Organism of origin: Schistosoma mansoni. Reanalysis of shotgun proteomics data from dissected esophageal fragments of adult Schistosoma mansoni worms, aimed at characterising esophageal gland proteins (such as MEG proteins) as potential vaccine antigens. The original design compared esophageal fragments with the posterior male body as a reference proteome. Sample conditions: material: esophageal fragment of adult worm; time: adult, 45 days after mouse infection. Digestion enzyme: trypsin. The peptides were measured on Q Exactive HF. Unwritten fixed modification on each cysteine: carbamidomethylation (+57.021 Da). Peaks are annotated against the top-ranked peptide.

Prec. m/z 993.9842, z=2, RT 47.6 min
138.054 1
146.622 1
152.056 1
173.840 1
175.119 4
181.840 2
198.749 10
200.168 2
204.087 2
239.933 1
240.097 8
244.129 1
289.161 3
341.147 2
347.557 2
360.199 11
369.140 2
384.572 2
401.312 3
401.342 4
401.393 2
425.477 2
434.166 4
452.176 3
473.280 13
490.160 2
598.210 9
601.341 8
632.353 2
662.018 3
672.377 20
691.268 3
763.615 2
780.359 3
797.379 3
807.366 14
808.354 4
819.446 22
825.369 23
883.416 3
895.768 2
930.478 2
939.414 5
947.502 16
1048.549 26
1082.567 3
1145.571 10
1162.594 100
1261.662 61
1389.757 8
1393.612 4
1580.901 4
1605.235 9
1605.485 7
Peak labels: 1162.59 is y10 | 1261.66 is y11 | 1048.55 is y9 | 825.37 is b7 | 819.45 is y7 | 672.38 is y6 | 947.50 is y8 | 807.37 is b7-H2O | 473.28 is y4 | 360.20 is y3 | 1145.57 is y10-NH3 | 598.21 is b5 | 240.10 is b2 | 601.34 is y5 | 1389.76 is y12 | 939.41 is b8 | 175.12 is y1 | 289.16 is y2 | 797.38 is a7 | 930.48 is y8-NH3 | 369.14 is b3 | 341.15 is a3 | 244.13 is internal-DK
Likeliest peptide: (-17.03)-QQENDKVNTQFAQLANR (confident, 99%)
Chemical formula: C83H131N27O30 | Theoretical neutral mass: 1985.9555 Da | Intensity explained: 80% | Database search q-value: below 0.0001 | Source protein: Putative alpha-actinin (A0A3Q0KE94) | Measured neutral mass: 1985.954 Da | Stretches of unproven order: Q1-Q2, N4-D5